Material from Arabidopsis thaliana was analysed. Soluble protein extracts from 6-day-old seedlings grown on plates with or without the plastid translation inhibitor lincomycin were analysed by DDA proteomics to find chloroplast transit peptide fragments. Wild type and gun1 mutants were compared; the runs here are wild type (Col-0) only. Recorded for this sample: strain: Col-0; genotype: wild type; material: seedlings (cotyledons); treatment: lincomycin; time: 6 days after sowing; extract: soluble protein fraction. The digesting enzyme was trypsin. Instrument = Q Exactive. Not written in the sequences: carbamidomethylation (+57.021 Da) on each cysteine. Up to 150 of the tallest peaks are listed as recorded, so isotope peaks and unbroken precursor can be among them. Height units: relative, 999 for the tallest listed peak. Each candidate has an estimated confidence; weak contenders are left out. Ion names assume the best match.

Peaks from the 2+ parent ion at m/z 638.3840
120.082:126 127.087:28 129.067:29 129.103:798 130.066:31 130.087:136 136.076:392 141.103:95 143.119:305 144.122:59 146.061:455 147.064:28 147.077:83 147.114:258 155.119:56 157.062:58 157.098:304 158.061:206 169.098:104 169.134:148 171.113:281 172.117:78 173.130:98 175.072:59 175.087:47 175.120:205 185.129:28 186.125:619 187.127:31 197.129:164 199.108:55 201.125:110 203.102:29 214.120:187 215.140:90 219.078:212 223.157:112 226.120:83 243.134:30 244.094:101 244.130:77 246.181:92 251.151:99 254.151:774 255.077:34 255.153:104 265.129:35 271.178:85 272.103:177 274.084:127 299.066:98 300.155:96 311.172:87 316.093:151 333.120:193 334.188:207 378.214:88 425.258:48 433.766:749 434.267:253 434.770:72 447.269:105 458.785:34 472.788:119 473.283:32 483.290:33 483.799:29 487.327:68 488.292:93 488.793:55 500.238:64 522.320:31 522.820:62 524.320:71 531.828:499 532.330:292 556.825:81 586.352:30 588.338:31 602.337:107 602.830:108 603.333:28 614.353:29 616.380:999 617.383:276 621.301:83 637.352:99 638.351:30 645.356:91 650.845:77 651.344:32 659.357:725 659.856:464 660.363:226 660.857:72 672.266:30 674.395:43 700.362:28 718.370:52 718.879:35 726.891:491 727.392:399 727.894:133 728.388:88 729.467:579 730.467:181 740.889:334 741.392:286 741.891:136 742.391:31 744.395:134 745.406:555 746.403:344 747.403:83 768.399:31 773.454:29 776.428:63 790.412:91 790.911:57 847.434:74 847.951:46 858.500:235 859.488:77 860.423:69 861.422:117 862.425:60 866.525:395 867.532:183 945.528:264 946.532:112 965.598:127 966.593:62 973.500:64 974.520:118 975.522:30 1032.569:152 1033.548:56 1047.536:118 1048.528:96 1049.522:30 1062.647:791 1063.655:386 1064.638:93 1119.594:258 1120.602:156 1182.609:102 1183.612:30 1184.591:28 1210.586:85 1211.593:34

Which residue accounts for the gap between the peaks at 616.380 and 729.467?
The gap is 113.087, which matches leucine or isoleucine (L/I), residue mass 113.084.

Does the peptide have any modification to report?
No.

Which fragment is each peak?
  616.38 y6
  1062.65 y10
  433.77 y8²⁺
  186.13 a2
  729.47 y7
  531.83 y10²⁺
  866.53 y8
  1063.66 y10+i
  532.33 y10²⁺+i
  617.38 y6+i
  434.27 y8²⁺+i
  334.19 int(PVH)
  175.12 y1
  214.12 b2
  867.53 y8+i
  730.47 y7+i
  965.60 y9
  311.17 b3
  271.18 y2-NH3
  434.77 y8²⁺+2i
  522.82 y10-H2O²⁺
  966.59 y9+i
  187.13 a2+i

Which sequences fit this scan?
NVPVHIGGTLIR (99%)

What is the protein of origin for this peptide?
Putative 4-hydroxy-4-methyl-2-oxoglutarate aldolase 3 (At5g56260, Q9FH13), residues 134 to 145.

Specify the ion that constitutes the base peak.
The peak at m/z 616.380 belongs to y6, i.e. the last 6 residues (GGTLIR), charge 1+.